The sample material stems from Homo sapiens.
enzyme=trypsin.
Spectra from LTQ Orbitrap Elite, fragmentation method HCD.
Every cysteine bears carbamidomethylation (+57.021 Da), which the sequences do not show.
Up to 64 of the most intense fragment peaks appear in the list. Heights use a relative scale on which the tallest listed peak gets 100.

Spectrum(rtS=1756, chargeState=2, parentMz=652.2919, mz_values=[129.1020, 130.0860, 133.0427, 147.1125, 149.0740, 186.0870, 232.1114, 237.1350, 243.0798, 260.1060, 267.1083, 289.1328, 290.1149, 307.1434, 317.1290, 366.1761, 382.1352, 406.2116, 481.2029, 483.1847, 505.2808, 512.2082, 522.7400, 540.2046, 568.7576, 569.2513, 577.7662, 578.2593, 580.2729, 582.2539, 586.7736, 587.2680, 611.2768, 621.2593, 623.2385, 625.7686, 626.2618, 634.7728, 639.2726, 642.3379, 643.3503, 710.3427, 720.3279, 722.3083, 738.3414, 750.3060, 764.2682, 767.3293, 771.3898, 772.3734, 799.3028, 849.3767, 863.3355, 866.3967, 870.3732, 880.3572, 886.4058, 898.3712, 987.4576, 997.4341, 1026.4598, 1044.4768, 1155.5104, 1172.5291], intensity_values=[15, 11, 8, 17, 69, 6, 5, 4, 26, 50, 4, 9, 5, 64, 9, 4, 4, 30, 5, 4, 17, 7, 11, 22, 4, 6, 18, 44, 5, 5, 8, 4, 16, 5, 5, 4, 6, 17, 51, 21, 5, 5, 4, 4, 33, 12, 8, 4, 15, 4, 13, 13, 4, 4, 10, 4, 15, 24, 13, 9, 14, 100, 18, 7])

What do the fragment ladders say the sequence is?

The precursor ion (m/z 652.2919, charge 2+) has a neutral mass of 1302.569 Da.

y series, read from the C-terminus, beginning at water plus a proton (19.018):
y1 147.1125: +128.0947 = K
y2 307.1434: +160.0309 = C(+57.02)
y3 406.2116: +99.0682 = V
y4 505.2808: +99.0692 = V
y5 642.3379: +137.0571 = H
y6 771.3898: +129.0519 = E
y7 886.4058: +115.0160 = D
y8 987.4576: +101.0518 = T
y9 1044.4768: +57.0192 = G
y10 1172.5291: +128.0523 = Q
From the end of the y ladder to the whole peptide (MH+): 131.05 = M

b ions read from the N-terminal end; the starting point is a proton (1.007):
b2 260.1060: +259.0987 = a gap, perhaps C(+57.02) + V, or M + Q
b3 317.1290: +57.0230 = G
b? 799.3028: +482.1738 = an open gap
b? 898.3712: +99.0684 = V
b? 997.4341: +99.0629 = V
Taking water and the last b ion from MH+ leaves 288.13 = a gap, perhaps C(+57.02) + K

Record: peptide MQGTDEHVVCK, matched; mass 1302.570 Da, calculated.

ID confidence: almost certain
Interpreted peaks:
m/z 1044.4768: y(9)
m/z 307.1434: y(2)
m/z 260.1060: b(2)
m/z 578.2593: y(10)-NH3^2
m/z 406.2116: y(3)
m/z 243.0798: b(2)-NH3
m/z 898.3712: b(8)
m/z 642.3379: y(5)
m/z 577.7662: y(10)-H2O^2
m/z 1155.5104: y(10)-NH3
m/z 505.2808: y(4)
m/z 147.1125: y(1)
m/z 771.3898: y(6)
m/z 129.1020: y(1)-H2O
m/z 886.4058: y(7)
m/z 1026.4598: y(9)-H2O
m/z 987.4576: y(8)
m/z 799.3028: b(7)
m/z 130.0860: y(1)-NH3
m/z 522.7400: y(9)^2
m/z 870.3732: a(8)
m/z 317.1290: b(3)
m/z 997.4341: b(9)
m/z 289.1328: a(3)
m/z 586.7736: y(10)^2
m/z 133.0427: Imm-C(cam)
m/z 1172.5291: y(10)
m/z 186.0870: internal QG
m/z 290.1149: y(2)-NH3
m/z 481.2029: internal DEHV
m/z 232.1114: a(2)
m/z 267.1083: internal EH
m/z 483.1847: internal TDEH
m/z 366.1761: internal EHV
m/z 880.3572: b(8)-H2O
m/z 382.1352: internal DEH
m/z 237.1350: internal HV